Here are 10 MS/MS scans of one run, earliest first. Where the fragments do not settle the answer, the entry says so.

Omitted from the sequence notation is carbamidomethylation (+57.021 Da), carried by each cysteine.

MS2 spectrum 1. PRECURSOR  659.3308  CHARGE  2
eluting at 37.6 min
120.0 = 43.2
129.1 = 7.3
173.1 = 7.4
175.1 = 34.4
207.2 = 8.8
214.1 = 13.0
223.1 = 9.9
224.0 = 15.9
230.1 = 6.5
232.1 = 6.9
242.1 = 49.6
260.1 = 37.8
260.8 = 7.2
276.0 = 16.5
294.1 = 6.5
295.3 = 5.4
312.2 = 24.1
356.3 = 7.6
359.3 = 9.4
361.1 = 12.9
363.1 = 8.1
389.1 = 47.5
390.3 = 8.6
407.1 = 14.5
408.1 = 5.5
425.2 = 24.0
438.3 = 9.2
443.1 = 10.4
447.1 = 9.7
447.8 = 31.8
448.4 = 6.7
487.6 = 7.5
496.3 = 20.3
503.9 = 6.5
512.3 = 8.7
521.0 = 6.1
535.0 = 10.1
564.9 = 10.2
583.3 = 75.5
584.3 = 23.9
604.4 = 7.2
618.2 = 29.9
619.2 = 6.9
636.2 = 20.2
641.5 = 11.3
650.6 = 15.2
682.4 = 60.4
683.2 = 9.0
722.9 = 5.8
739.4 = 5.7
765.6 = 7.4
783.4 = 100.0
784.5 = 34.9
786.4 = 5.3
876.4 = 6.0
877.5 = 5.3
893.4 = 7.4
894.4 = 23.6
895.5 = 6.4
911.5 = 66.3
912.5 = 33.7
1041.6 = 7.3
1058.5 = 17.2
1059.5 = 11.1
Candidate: (+27.99)-GSSFQTVSALHR, probability 90%
Precursor mass error: -0.2 ppm
Annotated peaks:
- immonium F, 120.0
- b2, 173.1
- y1, 175.1
- a3, 232.1
- b3-H2O, 242.1
- b3, 260.1
- y2-H2O, 294.1
- y2, 312.2
- b4-H2O, 389.1
- b4-H2O iso1, 390.3
- b4, 407.1
- y3, 425.2
- y4, 496.3
- y5, 583.3
- y5 iso1, 584.3
- b6-H2O, 618.2
- b6, 636.2
- y6, 682.4
- y6 iso1, 683.2
- y7, 783.4
- y7 iso1, 784.5
- b9-NH3, 876.4
- y8-NH3, 894.4
- y8-NH3 iso1, 895.5
- y8, 911.5
- y8 iso1, 912.5
- y9-NH3, 1041.6
- y9, 1058.5
- y9 iso1, 1059.5

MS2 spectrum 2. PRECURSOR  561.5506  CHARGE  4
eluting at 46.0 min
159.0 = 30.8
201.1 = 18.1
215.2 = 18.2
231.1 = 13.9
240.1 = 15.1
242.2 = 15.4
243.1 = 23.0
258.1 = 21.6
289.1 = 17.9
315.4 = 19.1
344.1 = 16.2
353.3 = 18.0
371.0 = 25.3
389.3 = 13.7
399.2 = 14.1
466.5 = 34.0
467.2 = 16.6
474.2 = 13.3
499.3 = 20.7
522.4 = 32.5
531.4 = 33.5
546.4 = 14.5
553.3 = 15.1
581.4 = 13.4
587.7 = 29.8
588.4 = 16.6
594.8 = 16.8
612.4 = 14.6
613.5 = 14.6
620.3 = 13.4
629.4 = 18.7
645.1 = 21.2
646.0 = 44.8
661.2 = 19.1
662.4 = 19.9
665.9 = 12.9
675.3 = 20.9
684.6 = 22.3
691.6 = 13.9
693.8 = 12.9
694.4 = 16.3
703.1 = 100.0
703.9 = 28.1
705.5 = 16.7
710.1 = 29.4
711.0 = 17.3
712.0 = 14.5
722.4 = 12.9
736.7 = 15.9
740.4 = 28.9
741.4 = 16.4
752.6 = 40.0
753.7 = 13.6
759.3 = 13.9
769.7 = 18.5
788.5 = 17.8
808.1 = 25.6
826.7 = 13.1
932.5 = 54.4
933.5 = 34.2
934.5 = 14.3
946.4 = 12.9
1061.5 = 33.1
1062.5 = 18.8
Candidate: IKLEQQVDDLEGSLEQEK(+14.02)K, probability 45% / IKLEQQVDDLEGSLEQE(+14.02)KK, probability 30% / IKLEQQVDDLEGSLE(+14.02)QEKK, probability 10%
Same sequence; the site is what is uncertain.
Annotated peaks for the leading candidate:
- b2, 242.2
- y2, 289.1
- b4-NH3 or y8++, 467.2
- y9-H2O++, 522.4
- y9++, 531.4
- y4, 546.4
- b5, 612.4
- y11++, 645.1
- y5, 675.3
- y12++, 703.1
- b6-H2O, 722.4
- b6, 740.4
- b6 iso1, 741.4
- y13++, 752.6
- y6, 788.5
- y8, 932.5
- y8 iso1, 933.5
- y9, 1061.5
- y9 iso1, 1062.5

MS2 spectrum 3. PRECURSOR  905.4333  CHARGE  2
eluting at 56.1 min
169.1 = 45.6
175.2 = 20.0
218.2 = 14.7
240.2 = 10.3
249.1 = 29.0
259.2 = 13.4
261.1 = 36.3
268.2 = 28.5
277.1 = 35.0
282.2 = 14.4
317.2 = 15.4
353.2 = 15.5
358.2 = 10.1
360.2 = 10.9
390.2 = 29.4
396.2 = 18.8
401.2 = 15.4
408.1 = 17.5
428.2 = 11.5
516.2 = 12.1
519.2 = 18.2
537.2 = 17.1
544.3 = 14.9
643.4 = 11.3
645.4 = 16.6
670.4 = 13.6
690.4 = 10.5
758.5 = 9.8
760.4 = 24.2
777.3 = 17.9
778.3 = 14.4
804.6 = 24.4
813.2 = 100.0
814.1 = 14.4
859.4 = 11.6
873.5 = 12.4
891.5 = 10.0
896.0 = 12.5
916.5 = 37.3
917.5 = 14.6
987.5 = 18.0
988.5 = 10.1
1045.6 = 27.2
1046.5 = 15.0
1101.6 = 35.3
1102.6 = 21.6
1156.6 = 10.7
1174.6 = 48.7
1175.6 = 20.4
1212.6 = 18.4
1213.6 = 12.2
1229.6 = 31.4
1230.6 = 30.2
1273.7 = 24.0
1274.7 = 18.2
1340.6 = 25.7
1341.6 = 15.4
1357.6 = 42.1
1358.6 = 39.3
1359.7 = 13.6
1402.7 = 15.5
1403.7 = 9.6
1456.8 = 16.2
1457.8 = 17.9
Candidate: EFMEVEEGTN(+0.98)VNIVAK, probability 98%
Precursor mass error: +1.0 ppm
Annotated peaks:
- y2, 218.2
- a2, 249.1
- b2-H2O, 259.2
- b2, 277.1
- y3, 317.2
- b3-H2O, 390.2
- b3, 408.1
- b4-H2O, 519.2
- b4, 537.2
- y5, 544.3
- y6, 643.4
- y7, 758.5
- y8, 859.4
- y9, 916.5
- y9 iso1, 917.5
- y10, 1045.6
- y10 iso1, 1046.5
- y11-H2O, 1156.6
- y11, 1174.6
- y11 iso1, 1175.6
- y12, 1273.7
- y12 iso1, 1274.7
- y13, 1402.7
- y13 iso1, 1403.7

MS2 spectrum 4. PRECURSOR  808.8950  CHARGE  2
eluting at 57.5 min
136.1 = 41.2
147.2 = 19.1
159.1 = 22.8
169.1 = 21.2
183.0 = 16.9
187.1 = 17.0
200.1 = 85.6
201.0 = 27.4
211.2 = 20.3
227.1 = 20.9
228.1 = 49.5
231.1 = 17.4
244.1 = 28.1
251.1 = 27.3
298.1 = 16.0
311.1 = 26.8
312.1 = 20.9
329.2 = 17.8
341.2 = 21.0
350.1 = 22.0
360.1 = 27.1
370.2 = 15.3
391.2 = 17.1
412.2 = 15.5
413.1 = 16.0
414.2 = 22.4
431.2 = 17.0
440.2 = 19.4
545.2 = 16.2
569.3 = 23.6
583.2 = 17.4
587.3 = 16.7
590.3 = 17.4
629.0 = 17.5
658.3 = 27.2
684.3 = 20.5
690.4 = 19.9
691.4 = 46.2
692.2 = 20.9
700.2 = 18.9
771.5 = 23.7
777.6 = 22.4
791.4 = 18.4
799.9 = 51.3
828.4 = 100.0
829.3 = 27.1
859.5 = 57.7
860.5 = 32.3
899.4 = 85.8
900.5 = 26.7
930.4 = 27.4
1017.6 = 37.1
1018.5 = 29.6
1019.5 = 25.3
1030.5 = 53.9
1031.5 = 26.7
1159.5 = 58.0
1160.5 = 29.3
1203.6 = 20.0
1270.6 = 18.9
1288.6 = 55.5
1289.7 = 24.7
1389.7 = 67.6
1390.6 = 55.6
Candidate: NLTEEMAGLDET(-18.01)IAK, probability 60% / NLTEEMAGLD(-18.01)ETIAK, probability 10% / NLTEEMAGLDE(-18.01)TIAK, probability 5%
Same sequence; the site is what is uncertain.
Annotated peaks for the leading candidate:
- y1, 147.2
- a2, 200.1
- b2-NH3, 211.2
- b2, 228.1
- b3-H2O, 311.1
- b3, 329.2
- y4, 414.2
- b4-H2O, 440.2
- b5-H2O, 569.3
- b5, 587.3
- y6, 658.3
- b6-H2O, 700.2
- y7, 771.5
- precursor-H2O++, 799.9
- y8, 828.4
- y9, 899.4
- y9 iso1, 900.5
- y10, 1030.5
- y10 iso1, 1031.5
- y11, 1159.5
- y11 iso1, 1160.5
- b11, 1203.6
- y12-H2O, 1270.6
- y12, 1288.6
- y12 iso1, 1289.7
- y13, 1389.7
- y13 iso1, 1390.6

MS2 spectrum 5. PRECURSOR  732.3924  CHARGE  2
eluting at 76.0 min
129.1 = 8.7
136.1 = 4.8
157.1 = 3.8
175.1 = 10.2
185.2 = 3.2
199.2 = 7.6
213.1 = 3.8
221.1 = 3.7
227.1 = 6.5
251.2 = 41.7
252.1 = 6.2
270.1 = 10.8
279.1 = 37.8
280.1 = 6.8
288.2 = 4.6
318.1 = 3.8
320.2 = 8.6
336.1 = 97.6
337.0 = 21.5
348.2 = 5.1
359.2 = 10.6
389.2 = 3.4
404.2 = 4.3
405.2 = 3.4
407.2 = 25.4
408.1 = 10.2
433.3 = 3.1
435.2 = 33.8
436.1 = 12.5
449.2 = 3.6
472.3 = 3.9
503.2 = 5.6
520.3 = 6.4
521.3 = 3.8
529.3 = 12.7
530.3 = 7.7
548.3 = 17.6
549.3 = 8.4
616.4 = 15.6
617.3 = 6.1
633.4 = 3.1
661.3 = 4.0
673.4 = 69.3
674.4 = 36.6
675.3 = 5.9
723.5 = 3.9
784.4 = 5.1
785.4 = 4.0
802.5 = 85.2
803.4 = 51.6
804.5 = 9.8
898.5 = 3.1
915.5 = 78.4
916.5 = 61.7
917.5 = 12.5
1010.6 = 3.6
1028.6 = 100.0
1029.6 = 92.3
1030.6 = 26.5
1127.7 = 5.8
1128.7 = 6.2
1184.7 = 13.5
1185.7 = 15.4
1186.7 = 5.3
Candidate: DYGVLLEGSGLALR isolated at M+1, probability 90%
Annotated peaks:
- immonium Y, 136.1
- y1-H2O, 157.1
- y1, 175.1
- a2, 251.2
- y2-H2O, 270.1
- b2, 279.1
- y2, 288.2
- b3-H2O, 318.1
- b3, 336.1
- y3, 359.2
- a4, 407.2
- b4, 435.2
- b4 iso1, 436.1
- y4, 472.3
- a5, 520.3
- y5, 529.3
- b5, 548.3
- b5 iso1, 549.3
- y6, 616.4
- y6 iso1, 617.3
- a6, 633.4
- b6, 661.3
- y7, 673.4
- y7 iso1, 674.4
- y8-H2O, 784.4
- y8, 802.5
- y8 iso1, 803.4
- y9-NH3, 898.5
- y9, 915.5
- y10-H2O, 1010.6
- y10, 1028.6
- y11, 1127.7
- y12, 1184.7

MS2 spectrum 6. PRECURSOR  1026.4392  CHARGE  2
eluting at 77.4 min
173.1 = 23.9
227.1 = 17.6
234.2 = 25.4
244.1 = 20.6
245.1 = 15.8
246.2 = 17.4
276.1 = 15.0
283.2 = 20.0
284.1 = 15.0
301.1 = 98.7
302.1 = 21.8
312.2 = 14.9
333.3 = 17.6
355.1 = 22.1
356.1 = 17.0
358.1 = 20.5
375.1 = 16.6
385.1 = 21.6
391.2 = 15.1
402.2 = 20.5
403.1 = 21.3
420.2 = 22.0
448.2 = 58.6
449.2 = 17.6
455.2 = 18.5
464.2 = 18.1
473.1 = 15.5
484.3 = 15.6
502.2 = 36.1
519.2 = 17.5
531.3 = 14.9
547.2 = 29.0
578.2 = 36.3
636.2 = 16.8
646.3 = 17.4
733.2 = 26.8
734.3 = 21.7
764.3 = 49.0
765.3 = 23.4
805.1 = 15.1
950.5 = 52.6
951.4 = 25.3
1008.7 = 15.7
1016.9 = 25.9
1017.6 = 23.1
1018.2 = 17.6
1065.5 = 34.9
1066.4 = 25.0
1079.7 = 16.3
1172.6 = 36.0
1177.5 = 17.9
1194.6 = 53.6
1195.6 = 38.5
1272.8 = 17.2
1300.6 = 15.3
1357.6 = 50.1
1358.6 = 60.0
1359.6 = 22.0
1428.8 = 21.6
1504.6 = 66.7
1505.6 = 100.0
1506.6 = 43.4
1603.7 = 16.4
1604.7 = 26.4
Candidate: none found

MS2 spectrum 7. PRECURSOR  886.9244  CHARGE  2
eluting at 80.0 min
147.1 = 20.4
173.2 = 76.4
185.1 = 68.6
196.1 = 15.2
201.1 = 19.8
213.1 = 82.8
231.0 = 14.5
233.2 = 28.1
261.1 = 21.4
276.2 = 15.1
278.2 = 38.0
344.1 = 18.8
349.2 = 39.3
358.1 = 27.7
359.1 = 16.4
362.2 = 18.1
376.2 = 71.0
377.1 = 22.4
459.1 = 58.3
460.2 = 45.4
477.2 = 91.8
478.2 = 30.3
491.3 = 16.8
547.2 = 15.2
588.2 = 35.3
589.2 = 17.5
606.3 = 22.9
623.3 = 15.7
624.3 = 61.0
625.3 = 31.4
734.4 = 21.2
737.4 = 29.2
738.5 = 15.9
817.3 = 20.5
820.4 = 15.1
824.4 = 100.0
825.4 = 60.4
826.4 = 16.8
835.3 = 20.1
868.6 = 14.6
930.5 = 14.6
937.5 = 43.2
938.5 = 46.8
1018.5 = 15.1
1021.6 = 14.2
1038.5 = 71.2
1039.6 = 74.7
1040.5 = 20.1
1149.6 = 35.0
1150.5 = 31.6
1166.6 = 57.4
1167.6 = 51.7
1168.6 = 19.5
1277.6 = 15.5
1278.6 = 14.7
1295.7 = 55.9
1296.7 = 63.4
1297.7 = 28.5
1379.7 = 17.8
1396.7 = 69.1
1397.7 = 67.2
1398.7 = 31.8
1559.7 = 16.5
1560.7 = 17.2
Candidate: DPYTEQTISLFQ(+0.98)AMK, probability 90% / DPYTEQTISLFQAMK isolated at M+1, probability 5%
A deamidated peptide is hard to tell from a heavier isotope of the unmodified one.
Precursor mass error: +0.2 ppm
Annotated peaks for the leading candidate:
- y1, 147.1
- a2, 185.1
- b2, 213.1
- y2-NH3, 261.1
- y2, 278.2
- y3, 349.2
- b3-H2O, 358.1
- b3, 376.2
- b3 iso1, 377.1
- b4-H2O, 459.1
- b4, 477.2
- b5-H2O, 588.2
- b5-H2O iso1, 589.2
- b5, 606.3
- y5, 625.3
- b6, 734.4
- b7-H2O, 817.3
- y7, 825.4
- y7 iso1, 826.4
- b7, 835.3
- b8-H2O, 930.5
- y8, 938.5
- b9-NH3, 1018.5
- y9-H2O, 1021.6
- y9, 1039.6
- y9 iso1, 1040.5
- y10, 1167.6
- y10 iso1, 1168.6
- b11-H2O, 1277.6
- b11, 1295.7
- y11, 1296.7
- y11 iso1, 1297.7
- y12-H2O, 1379.7
- y12, 1397.7
- y12 iso1, 1398.7
- y13, 1560.7

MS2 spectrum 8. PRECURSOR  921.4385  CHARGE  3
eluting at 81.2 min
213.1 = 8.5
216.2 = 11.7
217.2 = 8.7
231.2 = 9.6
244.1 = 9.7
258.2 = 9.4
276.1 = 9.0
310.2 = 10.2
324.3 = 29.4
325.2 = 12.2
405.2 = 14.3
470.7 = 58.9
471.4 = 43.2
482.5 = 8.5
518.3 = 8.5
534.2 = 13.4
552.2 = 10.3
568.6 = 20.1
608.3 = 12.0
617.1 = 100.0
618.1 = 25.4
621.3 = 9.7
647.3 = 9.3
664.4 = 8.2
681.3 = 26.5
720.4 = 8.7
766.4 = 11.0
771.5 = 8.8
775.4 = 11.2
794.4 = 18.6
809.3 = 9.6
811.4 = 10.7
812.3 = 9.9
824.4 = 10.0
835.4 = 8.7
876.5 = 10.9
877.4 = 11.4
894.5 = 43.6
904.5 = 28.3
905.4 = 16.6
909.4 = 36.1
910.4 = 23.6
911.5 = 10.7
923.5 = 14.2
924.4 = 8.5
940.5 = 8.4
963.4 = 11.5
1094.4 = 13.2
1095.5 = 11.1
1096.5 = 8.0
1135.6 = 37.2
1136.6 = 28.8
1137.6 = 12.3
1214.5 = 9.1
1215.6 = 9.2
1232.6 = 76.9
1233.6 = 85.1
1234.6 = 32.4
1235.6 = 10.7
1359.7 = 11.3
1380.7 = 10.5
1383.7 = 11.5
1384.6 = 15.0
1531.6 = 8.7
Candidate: none found

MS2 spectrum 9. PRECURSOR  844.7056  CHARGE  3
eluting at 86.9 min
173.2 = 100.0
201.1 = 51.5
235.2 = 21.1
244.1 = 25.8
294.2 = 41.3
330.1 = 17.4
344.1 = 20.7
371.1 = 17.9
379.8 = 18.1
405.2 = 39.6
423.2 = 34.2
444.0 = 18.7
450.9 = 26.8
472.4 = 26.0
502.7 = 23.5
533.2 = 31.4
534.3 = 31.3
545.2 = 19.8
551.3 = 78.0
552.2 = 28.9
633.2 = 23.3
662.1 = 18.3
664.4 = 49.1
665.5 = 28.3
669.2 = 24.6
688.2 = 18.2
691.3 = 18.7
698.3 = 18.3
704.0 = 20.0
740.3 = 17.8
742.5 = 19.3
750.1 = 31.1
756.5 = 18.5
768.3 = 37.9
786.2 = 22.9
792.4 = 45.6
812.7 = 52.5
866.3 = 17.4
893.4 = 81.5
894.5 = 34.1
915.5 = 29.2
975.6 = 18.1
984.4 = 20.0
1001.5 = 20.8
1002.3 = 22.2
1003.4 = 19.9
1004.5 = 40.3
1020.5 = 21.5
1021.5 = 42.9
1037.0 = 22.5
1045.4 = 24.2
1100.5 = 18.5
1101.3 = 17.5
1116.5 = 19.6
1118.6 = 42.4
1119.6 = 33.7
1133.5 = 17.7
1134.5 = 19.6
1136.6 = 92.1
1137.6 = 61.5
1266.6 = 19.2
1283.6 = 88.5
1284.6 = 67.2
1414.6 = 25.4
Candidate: TVEGGSS(+79.97)SVFSMFDQTQIQEFK, probability 45% / TVEGGSSS(+79.97)VFSMFDQTQIQEFK, probability 25% / TVEGGS(+79.97)SSVFSMFDQTQIQEFK, probability 20%
Same sequence; the site is what is uncertain.
Annotated peaks for the leading candidate:
- a2, 173.2
- b2, 201.1
- y2, 294.2
- b3, 330.1
- y3-H2O, 405.2
- y3, 423.2
- y4, 551.3
- y4 iso1, 552.2
- y5, 664.4
- b7, 698.3
- y12-H2O++, 742.5
- b14++, 756.5
- y6, 792.4
- b9-H2O, 866.3
- y7, 893.4
- y7 iso1, 894.5
- y16++, 1001.5
- y8-NH3, 1004.5
- b11-H3PO4, 1020.5
- y8, 1021.5
- y17++, 1045.4
- b11 or y9-H2O, 1118.6
- y9, 1136.6
- y9 iso1, 1137.6
- y10-NH3, 1266.6
- y10, 1283.6
- y10 iso1, 1284.6
- y11, 1414.6

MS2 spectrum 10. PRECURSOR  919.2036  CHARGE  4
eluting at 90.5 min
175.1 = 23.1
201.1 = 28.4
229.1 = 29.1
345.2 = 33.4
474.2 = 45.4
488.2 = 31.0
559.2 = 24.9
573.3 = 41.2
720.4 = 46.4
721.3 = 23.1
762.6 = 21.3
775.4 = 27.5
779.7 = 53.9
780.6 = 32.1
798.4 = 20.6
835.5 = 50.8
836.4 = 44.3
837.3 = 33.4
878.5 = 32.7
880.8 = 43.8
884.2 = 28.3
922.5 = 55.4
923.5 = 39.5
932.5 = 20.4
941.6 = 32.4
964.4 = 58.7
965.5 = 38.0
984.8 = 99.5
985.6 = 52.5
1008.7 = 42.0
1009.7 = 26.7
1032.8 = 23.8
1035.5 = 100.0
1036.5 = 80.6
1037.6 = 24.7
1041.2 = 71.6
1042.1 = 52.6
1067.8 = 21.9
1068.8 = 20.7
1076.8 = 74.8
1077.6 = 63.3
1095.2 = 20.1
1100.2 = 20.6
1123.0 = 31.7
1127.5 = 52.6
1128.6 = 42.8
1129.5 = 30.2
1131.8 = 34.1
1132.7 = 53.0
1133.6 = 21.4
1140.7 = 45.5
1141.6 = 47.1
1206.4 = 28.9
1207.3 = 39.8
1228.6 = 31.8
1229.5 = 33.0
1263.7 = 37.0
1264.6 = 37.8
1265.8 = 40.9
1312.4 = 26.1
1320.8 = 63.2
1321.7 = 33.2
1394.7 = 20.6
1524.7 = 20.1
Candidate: KIEFEQFLPMMQAISNNKD(-18.01)QATYEDFVEGLR, probability 70% / KIEFEQFLPMMQAISNNKDQAT(-18.01)YEDFVEGLR, probability 10%
Same sequence; the site is what is uncertain.
Annotated peaks for the leading candidate:
- y1, 175.1
- y3, 345.2
- y4, 474.2
- y5, 573.3
- y6, 720.4
- y6 iso1, 721.3
- b6, 775.4
- y7, 835.5
- y23+++, 880.8
- y15++, 884.2
- b7, 922.5
- b7 iso1, 923.5
- y8, 964.4
- y8 iso1, 965.5
- y17++, 984.8
- b8, 1035.5
- b8 iso1, 1036.5
- y18++, 1041.2
- b27+++ or y19-H2O++, 1067.8
- y19++, 1076.8
- y9, 1127.5
- y9 iso1, 1128.6
- b9, 1132.7
- b9 iso1, 1133.6
- y20++, 1140.7
- y21++, 1206.4
- y10, 1228.6
- b10, 1263.7
- b11, 1394.7
- y13, 1524.7

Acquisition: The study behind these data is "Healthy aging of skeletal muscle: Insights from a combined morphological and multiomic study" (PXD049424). Sample from Homo sapiens. Sample details: material: skeletal muscle biopsy; clinical group: healthy (no neuromuscular disorder); extract: whole tissue protein lysate, tryptic digest. Digestion was done with trypsin. The instrument was Orbitrap Fusion Lumos, and the fragmentation method was HCD. The fragment scans are low resolution (about ±0.5 m/z).